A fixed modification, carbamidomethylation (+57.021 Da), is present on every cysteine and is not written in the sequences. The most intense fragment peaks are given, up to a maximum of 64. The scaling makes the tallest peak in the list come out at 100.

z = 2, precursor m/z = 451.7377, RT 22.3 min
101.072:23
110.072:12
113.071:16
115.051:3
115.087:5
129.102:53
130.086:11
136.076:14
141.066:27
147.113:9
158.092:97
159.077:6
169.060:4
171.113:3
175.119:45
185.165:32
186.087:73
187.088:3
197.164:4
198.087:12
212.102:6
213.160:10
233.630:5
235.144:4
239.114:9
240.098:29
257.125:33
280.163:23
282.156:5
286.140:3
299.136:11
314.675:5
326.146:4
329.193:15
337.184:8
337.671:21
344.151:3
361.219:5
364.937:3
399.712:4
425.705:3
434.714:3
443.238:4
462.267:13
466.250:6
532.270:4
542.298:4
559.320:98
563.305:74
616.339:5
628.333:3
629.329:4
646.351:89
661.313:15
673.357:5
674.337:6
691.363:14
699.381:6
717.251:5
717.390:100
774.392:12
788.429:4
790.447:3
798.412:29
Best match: NAASPTSVR
Reliability: firm, 99%
Competing matches: none close
Formula: C36H63N13O14
Precursor mass error: -1.0 ppm
Intensity explained: 59%
Bond coverage: 7 of 8
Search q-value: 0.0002
From protein: Sideroflexin-2 (SFXN2, Q96NB2)
Protein positions: 136-144
Species: Homo sapiens
Order taken from the database: S7-V8
Matched peaks:
101.072:23 (?)
110.072:12 (?)
113.071:16 (?)
115.051:3 (?)
115.087:5 (?)
129.102:53 (?)
130.086:11 (?)
136.076:14 (?)
141.066:27 (int(AS-H2O))
147.113:9 (?)
158.092:97 (a2+)
159.077:6 (int(AS))
169.060:4 (b2-NH3+)
171.113:3 (?)
175.119:45 (y1+)
185.165:32 (?)
186.087:73 (b2+)
187.088:3 (b2+ isotope)
197.164:4 (?)
198.087:12 (?)
212.102:6 (?)
213.160:10 (?)
233.630:5 (?)
235.144:4 (?)
239.114:9 (b3-H2O+)
240.098:29 (b3-NH3+)
257.125:33 (b3+)
280.163:23 (y5++)
282.156:5 (?)
286.140:3 (int(SPT))
299.136:11 (?)
314.675:5 (y6-H2O++)
326.146:4 (b4-H2O+)
329.193:15 (?)
337.184:8 (?)
337.671:21 (?)
344.151:3 (?)
361.219:5 (y3+)
364.937:3 (?)
399.712:4 (?)
425.705:3 (?)
434.714:3 (?)
443.238:4 (?)
462.267:13 (y4+)
466.250:6 (?)
532.270:4 (?)
542.298:4 (y5-NH3+)
559.320:98 (y5+)
563.305:74 (?)
616.339:5 (?)
628.333:3 (?)
629.329:4 (y6-NH3+)
646.351:89 (y6+)
661.313:15 (?)
673.357:5 (?)
674.337:6 (?)
691.363:14 (?)
699.381:6 (y7-H2O+)
717.251:5 (?)
717.390:100 (y7+)
774.392:12 (?)
788.429:4 (y8+)
790.447:3 (?)
798.412:29 (?)
Further peaks fit a co-eluting peptide: LVQPHGPR, charge 2, m/z 452.26; its peaks: b2+ 213.160, y3+ 329.193, y4+ 466.250, y5+ 563.305, y6+ 691.363

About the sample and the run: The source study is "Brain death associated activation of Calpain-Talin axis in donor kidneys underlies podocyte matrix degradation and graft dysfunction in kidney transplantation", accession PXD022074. Species: Homo sapiens. Recorded for this sample: run type: fraction series; material: kidney cortex biopsy, pooled; fraction: gel slice 05. The protease used was trypsin. Instrument = Q Exactive HF.